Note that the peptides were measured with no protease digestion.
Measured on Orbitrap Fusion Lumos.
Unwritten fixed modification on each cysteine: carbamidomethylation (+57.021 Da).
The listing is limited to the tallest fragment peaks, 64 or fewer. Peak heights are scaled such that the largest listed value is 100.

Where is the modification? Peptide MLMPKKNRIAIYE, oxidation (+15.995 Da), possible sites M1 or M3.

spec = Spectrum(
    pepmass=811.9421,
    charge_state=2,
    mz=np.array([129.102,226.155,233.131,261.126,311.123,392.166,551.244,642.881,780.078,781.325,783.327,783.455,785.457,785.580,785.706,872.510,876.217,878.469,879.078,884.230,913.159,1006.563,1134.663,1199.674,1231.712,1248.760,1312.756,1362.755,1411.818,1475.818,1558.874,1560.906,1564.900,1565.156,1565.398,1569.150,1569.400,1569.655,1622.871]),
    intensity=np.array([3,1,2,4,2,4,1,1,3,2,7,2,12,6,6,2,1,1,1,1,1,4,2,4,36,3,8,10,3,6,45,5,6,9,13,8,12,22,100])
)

When tested against b2 at 261.126 and y11 at 1362.755, the placement at M1 holds and the placement at M3 does not. Modification site M1, peptide M[+15.9949]LMPKKNRIAIYE.

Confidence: almost certain, 98%
Labelled peaks:
| m/z | ion |
|---|---|
| 311.123 | y2 |
| 878.469 | y7 |
| 1006.563 | y8 |
| 1134.663 | y9 |
| 1231.712 | y10 |
| 1362.755 | y11 |
| 261.126 | b2 |
| 392.166 | b3 |
| 1199.674 | b10 |
| 1312.756 | b11 |
| 1475.818 | b12 |
| 1248.760 | b11-CH4SO |
| 1411.818 | b12-CH4SO |
| 233.131 | a2 |
| 1622.871 | prec |